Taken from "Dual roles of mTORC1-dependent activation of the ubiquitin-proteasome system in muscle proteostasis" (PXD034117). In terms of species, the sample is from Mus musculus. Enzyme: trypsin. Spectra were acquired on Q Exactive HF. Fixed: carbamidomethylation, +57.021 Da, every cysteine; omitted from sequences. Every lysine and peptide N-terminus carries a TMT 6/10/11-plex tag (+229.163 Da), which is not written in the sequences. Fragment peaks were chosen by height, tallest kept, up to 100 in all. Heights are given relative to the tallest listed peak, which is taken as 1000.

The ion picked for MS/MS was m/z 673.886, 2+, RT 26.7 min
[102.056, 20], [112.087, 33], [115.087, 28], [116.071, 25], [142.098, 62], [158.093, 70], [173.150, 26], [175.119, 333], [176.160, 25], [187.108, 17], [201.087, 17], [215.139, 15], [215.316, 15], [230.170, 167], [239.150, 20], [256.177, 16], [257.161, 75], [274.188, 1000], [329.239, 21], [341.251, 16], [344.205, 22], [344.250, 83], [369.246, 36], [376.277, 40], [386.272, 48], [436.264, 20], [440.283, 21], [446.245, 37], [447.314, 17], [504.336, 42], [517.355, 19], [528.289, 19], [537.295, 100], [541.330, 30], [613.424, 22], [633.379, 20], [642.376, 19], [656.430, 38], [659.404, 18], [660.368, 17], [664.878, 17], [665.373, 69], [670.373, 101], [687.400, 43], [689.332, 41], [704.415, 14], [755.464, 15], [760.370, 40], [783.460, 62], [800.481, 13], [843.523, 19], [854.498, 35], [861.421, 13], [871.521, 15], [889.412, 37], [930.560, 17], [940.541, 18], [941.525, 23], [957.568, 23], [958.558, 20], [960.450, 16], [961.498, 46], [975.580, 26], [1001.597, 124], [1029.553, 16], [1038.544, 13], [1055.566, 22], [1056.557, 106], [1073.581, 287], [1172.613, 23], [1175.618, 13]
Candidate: RATELASDVR
Match confidence: firm
Elemental formula: C53[13C]4H100N17[15N]O19
Theoretical neutral mass: 1345.7517 Da
Matched intensity: 73%
Bond coverage: 7 of 9
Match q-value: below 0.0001
Protein match: Nebulin-related-anchoring protein (Nrap, Q80XB4)
Taxon: Mus musculus
Observed mass: 1345.757 Da
Identified fragments:
  102.056 immonium E
  112.087 immonium R-17
  158.093 y1-17
  175.119 y1
  230.170 cleaved tag
  256.177 y2-18
  257.161 y2-17
  274.188 y2
  386.272 b1
  436.264 b6^2+
  440.283 b2-17
  528.289 b8-18^2+
  537.295 b8^2+
  541.330 b3-17
  659.404 a4
  660.368 y6
  664.878 prec-18^2+
  665.373 prec-17^2+
  670.373 b4-17
  687.400 b4
  783.460 b5-17
  800.481 b5
  843.523 a6
  854.498 b6-17
  871.521 b6
  930.560 a7
  940.541 b7-18
  941.525 b7-17
  958.558 b7
  961.498 y9
  1055.566 b8-18
  1056.557 b8-17
  1073.581 b8
Probably co-isolated: ESGEGAEAEGATAEGAK (3+, m/z 674.68): y1 376.277, b2 446.245, y2 447.314, y3 504.336, y4 633.379, b5 689.332, y5 704.415, b6 760.370, b7 889.412, b8 960.450